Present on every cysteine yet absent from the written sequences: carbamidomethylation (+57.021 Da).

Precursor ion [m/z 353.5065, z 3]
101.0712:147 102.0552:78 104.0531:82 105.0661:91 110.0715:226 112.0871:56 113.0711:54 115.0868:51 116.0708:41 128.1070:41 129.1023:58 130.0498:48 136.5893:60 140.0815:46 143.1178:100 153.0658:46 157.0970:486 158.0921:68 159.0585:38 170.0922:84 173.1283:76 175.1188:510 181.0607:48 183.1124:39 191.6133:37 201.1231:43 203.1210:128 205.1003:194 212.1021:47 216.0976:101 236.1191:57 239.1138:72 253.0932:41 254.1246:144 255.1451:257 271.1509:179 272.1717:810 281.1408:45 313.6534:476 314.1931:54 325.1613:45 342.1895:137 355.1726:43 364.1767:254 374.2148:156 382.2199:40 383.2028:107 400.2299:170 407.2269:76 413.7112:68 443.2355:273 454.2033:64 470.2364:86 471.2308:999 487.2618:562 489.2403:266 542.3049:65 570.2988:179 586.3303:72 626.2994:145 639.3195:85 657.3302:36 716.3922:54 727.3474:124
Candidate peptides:
* TMVTHDQAR, 99%
Molecular formula: C42H71N15O15S | Calculated monoisotopic mass: 1057.4975 Da | Mass error: +0.2 ppm | Protein's organism: Homo sapiens
Assigned peaks: y1 = 175.1188 | y3 = 374.2148 | y4 = 489.2403 | y5 = 626.2994 | y5²⁺ = 313.6534 | y6 = 727.3474 | y6²⁺ = 364.1767 | y7²⁺ = 413.7112 | y1-NH3 = 158.0921 | y4-H2O = 471.2308 | y4-H2O²⁺ = 236.1191 | y6-H2O²⁺ = 355.1726 | a2 = 205.1003 | imm Q = 101.0712 | imm M = 104.0531 | imm H = 110.0715 | imm R-NH3 = 112.0871

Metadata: The specimen is from Homo sapiens. Sample conditions: material: colorectal tissue, microdissected cells (FFPE); clinical group: adenoma. Ions fragmented via HCD.